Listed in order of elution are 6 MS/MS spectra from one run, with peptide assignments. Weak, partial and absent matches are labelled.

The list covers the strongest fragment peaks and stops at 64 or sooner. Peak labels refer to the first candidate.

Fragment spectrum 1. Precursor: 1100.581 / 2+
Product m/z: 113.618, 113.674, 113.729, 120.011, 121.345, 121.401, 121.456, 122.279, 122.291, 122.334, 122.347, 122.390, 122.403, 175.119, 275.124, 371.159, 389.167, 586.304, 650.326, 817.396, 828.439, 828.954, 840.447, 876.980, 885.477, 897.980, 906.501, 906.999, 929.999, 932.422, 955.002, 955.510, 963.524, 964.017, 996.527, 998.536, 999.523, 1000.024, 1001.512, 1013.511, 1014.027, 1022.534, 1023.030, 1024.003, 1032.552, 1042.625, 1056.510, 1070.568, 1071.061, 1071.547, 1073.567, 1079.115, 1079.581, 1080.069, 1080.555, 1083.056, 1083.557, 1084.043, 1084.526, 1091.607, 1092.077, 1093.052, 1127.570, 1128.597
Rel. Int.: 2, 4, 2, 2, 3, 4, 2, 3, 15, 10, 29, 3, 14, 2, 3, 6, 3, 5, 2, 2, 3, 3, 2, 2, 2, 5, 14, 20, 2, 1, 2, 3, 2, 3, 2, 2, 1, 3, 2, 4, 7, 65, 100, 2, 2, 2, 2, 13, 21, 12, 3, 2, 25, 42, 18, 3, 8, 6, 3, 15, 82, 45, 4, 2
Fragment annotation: y1 +R = 175.119 | y4 +PQW = 586.304 | y8 = 1073.567 | y15^2 = 906.501 | y16^2 +N = 963.524 | b2 +HH = 275.124 | b3 +N = 389.167 | b10 = 1127.570 | b17^2 = 1013.511 | y15-NH3^2 = 897.980 | y16-NH3^2 = 955.002 | b3-H2O = 371.159 | p-NH3^2 = 1092.077 | y15^2 13C = 906.999 | y16-NH3^2 13C = 955.510
Best hit: HHNPPPPPPRPPHRPQWR (strong, 90%)
Mods: none; Explained intensity: 23%; Backbone bonds with an ion: 5 of 17; Taxon: Akkermansia muciniphila; Order not fixed by the main ion series: P4-R10, P11-R14, P15-W17

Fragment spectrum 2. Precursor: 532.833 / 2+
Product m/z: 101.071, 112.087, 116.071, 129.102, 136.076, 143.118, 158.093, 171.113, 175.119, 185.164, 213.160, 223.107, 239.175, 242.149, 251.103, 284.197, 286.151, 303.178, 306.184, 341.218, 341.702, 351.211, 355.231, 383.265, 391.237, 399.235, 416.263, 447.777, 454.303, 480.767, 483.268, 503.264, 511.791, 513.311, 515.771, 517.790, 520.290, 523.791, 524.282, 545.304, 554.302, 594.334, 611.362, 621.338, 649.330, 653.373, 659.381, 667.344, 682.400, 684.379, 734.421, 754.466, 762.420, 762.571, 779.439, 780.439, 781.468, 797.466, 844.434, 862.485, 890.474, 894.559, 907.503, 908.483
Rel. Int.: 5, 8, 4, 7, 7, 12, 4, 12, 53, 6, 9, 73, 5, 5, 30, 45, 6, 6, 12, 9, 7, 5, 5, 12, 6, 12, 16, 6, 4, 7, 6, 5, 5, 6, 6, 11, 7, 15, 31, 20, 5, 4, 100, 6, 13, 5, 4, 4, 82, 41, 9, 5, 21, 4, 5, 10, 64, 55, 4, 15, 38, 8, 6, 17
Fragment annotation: y6 = 611.362 | y6^2 = 306.184 | y7 +A = 682.400 | y7^2 = 341.702 | y8 +V = 781.468 | y8^2 = 391.237 | y9 +I = 894.559 | y9^2 = 447.777 | b2 +GL = 171.113 | b3 +I = 284.197 | b4 +V = 383.265 | b5 +A = 454.303 | y1-H2O = 129.102 | y6-NH3 = 594.334 | a2 = 143.118 | PPR internal = 351.211 | imm. R-NH3 = 112.087
Best hit: GLIVAPPRGGK (strong, 90%)
Mods: none; Explained intensity: 38%; Backbone bonds with an ion: 4 of 10; Taxon: Akkermansia muciniphila; Order not fixed by the main ion series: G1-L2, P6-K11
Probable second peptide in the scan: SYIRELQR (2+), giving y1 = 175.119 | b2 = 251.103 | y2 = 303.178 | y3 = 416.263 | b4 = 520.290 | y4 = 545.304 | b5 = 649.330 | b6 = 762.420 | b7 = 890.474

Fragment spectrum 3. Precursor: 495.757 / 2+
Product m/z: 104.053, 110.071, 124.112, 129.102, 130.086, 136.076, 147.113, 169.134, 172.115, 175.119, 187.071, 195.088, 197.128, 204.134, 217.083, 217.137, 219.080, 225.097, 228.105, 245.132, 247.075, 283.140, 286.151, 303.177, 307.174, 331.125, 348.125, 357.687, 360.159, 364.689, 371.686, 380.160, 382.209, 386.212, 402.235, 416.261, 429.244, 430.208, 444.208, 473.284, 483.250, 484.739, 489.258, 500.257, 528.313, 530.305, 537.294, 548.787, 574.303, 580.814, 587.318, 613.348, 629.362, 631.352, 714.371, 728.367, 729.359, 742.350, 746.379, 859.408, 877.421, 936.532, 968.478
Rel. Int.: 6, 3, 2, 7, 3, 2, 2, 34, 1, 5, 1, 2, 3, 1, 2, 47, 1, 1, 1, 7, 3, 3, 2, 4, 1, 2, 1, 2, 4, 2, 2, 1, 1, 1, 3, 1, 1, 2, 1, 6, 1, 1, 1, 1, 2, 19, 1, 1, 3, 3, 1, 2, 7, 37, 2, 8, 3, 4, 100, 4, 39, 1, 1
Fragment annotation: y1 +R = 175.119 | y3 +GA = 303.177 | y4 +I = 416.261 | y5 +G = 473.284 | y6 +G = 530.305 | y7 +T = 631.352 | y8 +D = 746.379 | y9 +M = 877.421 | b2 +IM = 245.132 | b3 +D = 360.159 | y3-NH3 = 286.151 | y7-H2O = 613.348 | y7-H2O^2 = 307.174 | y8-H2O = 728.367 | y8-NH3 = 729.359 | y8-H2O^2 = 364.689 | y9-H2O = 859.408 | y9-H2O^2 = 430.208 | a2 = 217.137 | DT internal = 217.083 | MD-CO internal = 219.080 | MD internal = 247.075 | DTGG internal = 331.125 | MDT internal = 348.125 | imm. M = 104.053
Best hit: IMDTGGIGAR (weak, 50%); LMDTGGIGAR (weak, 50%)
Leucine and isoleucine cannot be told apart here.

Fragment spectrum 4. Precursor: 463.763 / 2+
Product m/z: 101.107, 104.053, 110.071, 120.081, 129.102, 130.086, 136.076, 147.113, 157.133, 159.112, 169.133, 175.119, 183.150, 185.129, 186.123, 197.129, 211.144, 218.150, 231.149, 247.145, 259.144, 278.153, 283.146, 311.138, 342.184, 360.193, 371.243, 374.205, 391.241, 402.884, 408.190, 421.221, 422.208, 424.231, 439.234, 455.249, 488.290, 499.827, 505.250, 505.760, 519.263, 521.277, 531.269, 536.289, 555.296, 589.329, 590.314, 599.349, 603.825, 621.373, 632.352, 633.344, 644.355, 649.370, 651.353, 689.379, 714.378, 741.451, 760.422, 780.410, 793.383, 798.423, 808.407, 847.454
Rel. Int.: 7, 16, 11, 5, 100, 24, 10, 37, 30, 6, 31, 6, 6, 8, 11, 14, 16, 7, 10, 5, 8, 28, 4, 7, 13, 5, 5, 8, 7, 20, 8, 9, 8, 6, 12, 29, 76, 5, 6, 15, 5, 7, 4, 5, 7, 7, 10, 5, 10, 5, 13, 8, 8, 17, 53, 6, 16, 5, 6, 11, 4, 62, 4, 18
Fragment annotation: y1 +K = 147.113 | y2 +M = 278.153 | y3 +L = 391.241 | y4 +P = 488.290 | y5 +Y = 651.353 | y6 +F = 798.423 | b3 +KFY = 439.234 | b4 +P = 536.289 | b5 +L = 649.370 | b6 +M = 780.410 | y1-H2O = 129.102 | y1-NH3 = 130.086 | b2-NH3 = 259.144 | b3-H2O = 421.221 | b3-NH3 = 422.208 | b4-NH3 = 519.263 | a1 = 101.107 | a5 = 621.373 | p-NH3^2 = 455.249 | PL-CO internal = 183.150 | PL internal = 211.144 | FY-CO internal = 283.146 | FY internal = 311.138 | PLM internal = 342.184 | YPL internal = 374.205 | FYP internal = 408.190 | YPLM internal = 505.250 | FYPL internal = 521.277 | imm. M = 104.053 | imm. F = 120.081 | imm. Y = 136.076
Best hit: KFYPLMK (very strong, 99%)
Mods: none; Explained intensity: 65%; Backbone bonds with an ion: 6 of 6; Taxon: Akkermansia muciniphila; Order not fixed by the main ion series: none

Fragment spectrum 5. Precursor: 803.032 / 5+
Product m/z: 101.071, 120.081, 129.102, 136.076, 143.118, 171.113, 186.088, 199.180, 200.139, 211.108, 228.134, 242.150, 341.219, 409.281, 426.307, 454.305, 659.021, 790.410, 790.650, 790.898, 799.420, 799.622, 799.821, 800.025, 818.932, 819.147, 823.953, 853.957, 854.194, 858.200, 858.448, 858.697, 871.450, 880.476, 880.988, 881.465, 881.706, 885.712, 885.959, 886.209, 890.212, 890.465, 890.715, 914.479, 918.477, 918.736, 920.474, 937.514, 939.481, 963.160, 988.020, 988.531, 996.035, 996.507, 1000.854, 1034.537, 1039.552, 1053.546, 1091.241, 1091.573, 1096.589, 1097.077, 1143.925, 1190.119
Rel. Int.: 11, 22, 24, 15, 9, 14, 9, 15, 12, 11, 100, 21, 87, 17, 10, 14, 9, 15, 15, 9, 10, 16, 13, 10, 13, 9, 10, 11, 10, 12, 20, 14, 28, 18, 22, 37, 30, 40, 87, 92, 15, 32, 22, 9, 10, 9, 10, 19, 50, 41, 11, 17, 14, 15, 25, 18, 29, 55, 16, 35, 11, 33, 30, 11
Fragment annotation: y23^3 = 871.450 | y24^3 +F = 920.474 | y25^3 +G = 939.481 | y26^3 +A = 963.160 | y27^3 +L = 1000.854 | y28^3 +T = 1034.537 | y29^3 +G = 1053.546 | y30^3 +L = 1091.241 | y32^3 +GT = 1143.925 | b2 +LN = 228.134 | b3 +L = 341.219 | b4 +I = 454.305 | y1-H2O = 129.102 | b2-NH3 = 211.108 | a2 = 200.139 | a4 = 426.307 | p-NH3^5 = 799.622 | LAG internal = 242.150 | imm. Q = 101.071 | imm. F = 120.081 | imm. Y = 136.076 | p-NH3^5 13C = 799.821 | p-NH3^5 13C2 = 800.025 | y30^3 13C = 1091.573
Best hit: LNLIQGTLGTLAGFPTRVAGEKLGNGNYHEWIEGKEK (strong, 90%)
Mods: none; Explained intensity: 46%; Backbone bonds with an ion: 12 of 36; Taxon: Akkermansia muciniphila; Order not fixed by the main ion series: L1-N2, G6-T7, P15-K37

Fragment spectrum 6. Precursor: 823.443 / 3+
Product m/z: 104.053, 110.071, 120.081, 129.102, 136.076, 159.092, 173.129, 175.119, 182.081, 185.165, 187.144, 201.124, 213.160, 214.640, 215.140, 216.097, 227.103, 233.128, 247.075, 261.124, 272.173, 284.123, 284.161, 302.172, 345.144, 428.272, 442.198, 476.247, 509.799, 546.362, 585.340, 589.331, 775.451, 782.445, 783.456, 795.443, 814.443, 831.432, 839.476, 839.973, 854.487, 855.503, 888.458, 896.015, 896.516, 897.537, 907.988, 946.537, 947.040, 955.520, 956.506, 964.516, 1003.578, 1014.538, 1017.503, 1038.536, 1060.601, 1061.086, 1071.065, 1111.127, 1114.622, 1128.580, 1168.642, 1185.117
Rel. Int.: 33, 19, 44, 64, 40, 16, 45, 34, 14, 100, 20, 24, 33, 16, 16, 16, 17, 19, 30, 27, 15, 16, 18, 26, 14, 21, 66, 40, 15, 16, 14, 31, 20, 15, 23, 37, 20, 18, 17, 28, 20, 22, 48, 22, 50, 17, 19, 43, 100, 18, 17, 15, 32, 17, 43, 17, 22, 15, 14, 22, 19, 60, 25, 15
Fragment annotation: y1 +Y = 182.081 | y2 +Y = 345.144 | y3 +P = 442.198 | y18^2 = 1071.065 | y19^2 +D = 1128.580 | y20^2 +L = 1185.117 | b2 +VL = 213.160 | a2 = 185.165 | imm. Y = 136.076 | imm. W = 159.092
Best hit: VLDCDIANLKKLWKDGLTPYY (strong, 90%)
Mods: none; Explained intensity: 21%; Backbone bonds with an ion: 6 of 20; Taxon: Akkermansia muciniphila; Order not fixed by the main ion series: C4-T18

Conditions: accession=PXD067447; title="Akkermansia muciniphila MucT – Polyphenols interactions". Sample from Akkermansia muciniphila ATCC BAA-835. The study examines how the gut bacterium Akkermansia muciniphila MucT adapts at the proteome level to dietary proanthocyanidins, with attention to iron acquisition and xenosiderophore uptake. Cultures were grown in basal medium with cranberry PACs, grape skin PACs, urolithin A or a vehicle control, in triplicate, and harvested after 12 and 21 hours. Conditions of this sample: strain: MucT (ATCC BAA-835); material: cells; medium: basal medium; treatment: vehicle control; time: 12 h. Enzyme used for proteolysis: trypsin. Fragment spectra were generated by HCD and measured on Orbitrap Exploris 480.